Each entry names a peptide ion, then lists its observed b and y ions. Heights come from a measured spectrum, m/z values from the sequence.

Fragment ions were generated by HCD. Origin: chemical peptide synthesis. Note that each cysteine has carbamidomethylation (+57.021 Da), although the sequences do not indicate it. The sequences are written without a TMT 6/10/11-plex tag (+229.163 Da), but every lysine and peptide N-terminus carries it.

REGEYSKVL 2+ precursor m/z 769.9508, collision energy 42
231.170 18 y2
386.271 90 b1
515.314 28 b2
588.428 34 y3
654.869 100 b7++
675.460 39 y4
701.378 82 b4
704.403 40 b8++
838.524 58 y5
951.473 56 b6
1024.588 23 y7
1153.630 46 y8

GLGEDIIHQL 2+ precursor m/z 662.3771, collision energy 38
132.102 2 y1
260.160 7 y2
287.192 3 b1
397.219 23 y3
400.276 5 b2
457.297 3 b3
510.303 2 y4
532.801 12 b8++
586.340 6 b4
596.830 8 b9++
701.367 100 b5
814.451 72 b6
927.535 59 b7
1064.594 3 b8

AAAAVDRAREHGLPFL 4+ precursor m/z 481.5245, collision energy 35
132.102 25 y1
279.170 2 y2
372.244 1 b2
376.223 2 y3
414.237 1 b10+++
442.761 2 b7++
443.282 2 b3
459.923 5 b11+++
478.930 61 b12+++
514.319 3 b4
516.625 100 b13+++
517.951 2 y14+++
548.976 39 b14+++
556.330 2 b9++
597.999 25 b15+++
598.338 31 y10++
620.852 1 b10++
683.388 1 y6
717.892 3 b12++
728.414 4 b6
774.434 3 b13++

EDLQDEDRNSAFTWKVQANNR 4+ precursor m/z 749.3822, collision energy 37
175.119 38 y1
289.162 7 y2
359.213 19 b1
403.205 7 y3
474.242 100 y4
529.817 15 y7++
587.324 28 b3
602.300 28 y5
615.794 18 b8++
622.857 24 y8++
641.017 64 y14+++
672.815 9 b9++
673.381 28 y9++
679.359 53 y15+++
701.369 31 y6
715.382 27 b4
722.373 96 y16+++
746.915 27 y10++
751.850 18 b11++
760.715 4 y17+++
765.387 46 b15+++
782.433 27 y11++
798.409 24 b16+++
803.402 6 y18+++
825.384 14 b12++
825.949 27 y12++
830.409 95 b5
841.096 65 y19+++
864.775 8 b18+++
875.908 14 b13++
879.439 16 y20+++
882.971 44 y13++
902.789 14 b19+++
940.803 49 b20+++
959.452 28 b6
961.021 8 y14++
968.947 9 b14++
1058.627 7 y7
1074.479 33 b7
1083.056 3 y16++
1244.706 5 y8
1318.654 3 y20++

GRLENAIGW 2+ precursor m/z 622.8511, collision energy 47
205.097 47 y1
262.119 37 y2
287.192 9 b1
343.213 83 b4++
400.235 100 b5++
435.753 16 b6++
443.293 14 b2
492.295 4 b7++
556.377 7 b3
685.419 33 b4
799.462 91 b5
870.500 21 b6

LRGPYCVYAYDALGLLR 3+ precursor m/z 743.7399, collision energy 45
175.119 100 y1
250.181 15 b2++
278.692 7 b3++
288.203 14 y2
343.254 18 b1
401.287 5 y3
408.750 20 b5++
458.309 24 y4
488.765 76 b6++
499.355 11 b2
538.300 32 b7++
556.377 3 b3
571.393 14 y5
619.831 37 b8++
642.430 78 y6
653.430 3 b4
655.350 23 b9++
736.882 3 b10++
757.457 19 y7
794.395 38 b11++
816.493 8 b5
829.914 3 b12++
920.520 14 y8
976.524 7 b6
991.557 16 y9
1075.592 5 b7
1154.620 9 y10
1238.655 2 b8
1253.689 2 y11
1309.693 2 b9

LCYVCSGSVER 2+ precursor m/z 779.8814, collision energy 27
175.119 100 y1
304.162 7 y2
343.254 94 b1
490.262 9 y4
503.285 32 b2
547.283 12 y5
634.315 19 y6
666.348 30 b3
765.417 58 b4
794.346 34 y7
893.415 29 y8
925.447 28 b5
1012.479 10 b6
1056.478 27 y9
1069.501 13 b7
1156.533 20 b8
1216.509 65 y10
1255.601 15 b9
1384.644 35 b10

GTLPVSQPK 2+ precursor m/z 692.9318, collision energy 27
287.192 5 b1
376.276 5 y1
388.239 20 b2
442.774 7 y6++
473.328 95 y2
499.316 3 y7++
501.323 100 b3
601.387 6 y3
688.419 27 y4
697.445 19 b5
784.477 8 b6
884.540 82 y6
912.535 45 b7
997.624 9 y7
1098.672 4 y8

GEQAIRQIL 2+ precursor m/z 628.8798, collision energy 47
132.102 11 y1
245.186 4 y2
287.192 17 b1
373.245 1 y3
416.234 42 b2
442.761 27 b6++
485.788 2 y8++
506.790 4 b7++
529.346 8 y4
544.293 87 b3
615.330 100 b4
642.430 3 y5
713.467 4 y6
728.414 24 b5
841.525 7 y7
884.515 4 b6

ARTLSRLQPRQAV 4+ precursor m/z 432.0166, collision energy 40
118.086 70 y1
189.123 30 y2
229.158 24 b2++
279.682 13 b3++
301.207 22 b1
305.529 21 b6+++
336.224 8 b4++
343.224 11 b7+++
379.740 12 b5++
385.910 61 b8+++
418.261 26 b9+++
470.295 61 b10+++
473.283 11 y4
484.293 20 y8++
514.332 58 b7++
527.809 39 y9++
570.336 100 y5
584.352 21 y10++
626.888 24 b9++
634.875 22 y11++
698.394 11 y6
811.478 13 y7

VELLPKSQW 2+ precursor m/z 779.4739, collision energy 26
329.239 26 b1
437.753 2 y5++
458.281 32 b2
569.884 16 b6++
571.365 33 b3
613.400 11 b7++
677.429 50 b8++
684.449 74 b4
777.446 4 y4
874.498 100 y5
987.582 24 y6
1100.667 18 y7
1229.709 26 y8

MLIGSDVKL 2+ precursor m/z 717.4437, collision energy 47
132.102 1 y1
361.211 100 b1
474.295 63 b2
489.360 17 y2
587.379 15 b3
588.428 17 y3
644.400 7 b4
731.432 3 b5
790.487 2 y5
846.459 24 b6
847.509 13 y6
945.528 3 b7
960.593 4 y7
1073.677 2 y8